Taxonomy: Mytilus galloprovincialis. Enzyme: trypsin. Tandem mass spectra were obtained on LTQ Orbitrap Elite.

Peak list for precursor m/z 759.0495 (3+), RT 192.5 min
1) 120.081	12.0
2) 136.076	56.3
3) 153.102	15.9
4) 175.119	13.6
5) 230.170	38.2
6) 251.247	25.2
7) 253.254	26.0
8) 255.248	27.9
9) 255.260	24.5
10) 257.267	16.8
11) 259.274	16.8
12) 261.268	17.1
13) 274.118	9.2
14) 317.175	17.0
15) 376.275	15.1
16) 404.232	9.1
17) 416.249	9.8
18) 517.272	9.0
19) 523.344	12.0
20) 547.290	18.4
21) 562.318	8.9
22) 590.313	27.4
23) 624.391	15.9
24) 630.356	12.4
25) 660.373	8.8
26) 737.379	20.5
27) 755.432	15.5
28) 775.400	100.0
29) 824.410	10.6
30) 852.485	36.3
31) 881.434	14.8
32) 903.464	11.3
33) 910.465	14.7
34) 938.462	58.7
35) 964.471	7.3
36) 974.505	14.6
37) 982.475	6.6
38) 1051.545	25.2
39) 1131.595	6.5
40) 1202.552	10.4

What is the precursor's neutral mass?
Using (m/z − 1.00728) × 3, the mass is 2274.127 Da.

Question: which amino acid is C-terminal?
Residue: arginine (R).

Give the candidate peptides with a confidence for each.
[TMT6plex]-SSWFSGTYGVASWLINDR
Est. probability: 99%

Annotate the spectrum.
y1 (175.119), y4 (517.272), y5 (630.356), y7 (903.464), y8 (974.505), b2 (404.232), b3 (590.313), b4 (737.379), b5 (824.410), b6 (881.434), b7 (982.475), b9 (1202.552), b7-H2O (964.471), a3 (562.318), imm(F) (120.081), imm(Y) (136.076), cleaved tag (230.170)

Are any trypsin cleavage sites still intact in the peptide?
None.